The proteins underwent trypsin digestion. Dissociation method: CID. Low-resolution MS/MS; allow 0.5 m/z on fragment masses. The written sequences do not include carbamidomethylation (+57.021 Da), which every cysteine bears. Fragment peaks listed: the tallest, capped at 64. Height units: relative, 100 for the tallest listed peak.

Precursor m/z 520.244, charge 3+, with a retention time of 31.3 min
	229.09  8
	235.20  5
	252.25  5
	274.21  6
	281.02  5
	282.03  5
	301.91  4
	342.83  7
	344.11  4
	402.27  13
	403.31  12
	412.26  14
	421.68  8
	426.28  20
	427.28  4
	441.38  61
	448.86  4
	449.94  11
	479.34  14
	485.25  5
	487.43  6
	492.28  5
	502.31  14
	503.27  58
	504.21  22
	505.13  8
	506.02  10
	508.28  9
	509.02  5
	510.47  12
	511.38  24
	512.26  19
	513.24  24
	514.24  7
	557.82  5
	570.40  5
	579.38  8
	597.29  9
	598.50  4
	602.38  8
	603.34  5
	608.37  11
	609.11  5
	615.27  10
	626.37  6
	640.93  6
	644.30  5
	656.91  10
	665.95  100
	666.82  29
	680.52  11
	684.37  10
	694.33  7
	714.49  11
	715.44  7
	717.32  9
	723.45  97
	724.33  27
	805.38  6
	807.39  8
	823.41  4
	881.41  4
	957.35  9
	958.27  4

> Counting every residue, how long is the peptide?
Length: 13 residues.

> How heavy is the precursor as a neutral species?
First m/z − 1.00728, then × 3: 1557.710 Da.

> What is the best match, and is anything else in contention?
LDDTHMEDVTQVR (99%)

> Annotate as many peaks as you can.
y_2	274.21
y_3	402.27
y_4	503.27
y_5	602.38
y_6	717.32
y_9^2	557.82
y_10^2	608.37
y_11^2	665.95
y_12^2	723.45
b_2	229.09
b_3	344.11
b_7^2	421.68
b_8	957.35
b_8^2	479.34
b_10^2	579.38
y_4-H2O	485.25
y_11-H2O^2	656.91
y_12-H2O^2	714.49
y_4 13C	504.21
b_8 13C	958.27

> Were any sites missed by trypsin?
No missed cleavages.

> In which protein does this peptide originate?
Uncharacterized protein (CHLRE_03g178050v5, A0A2K3DXJ1), residues 165 to 177.

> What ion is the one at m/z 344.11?
m/z: 344.11 | Ion: b_3 | Description: the first 3 residues (LDD), charge 1+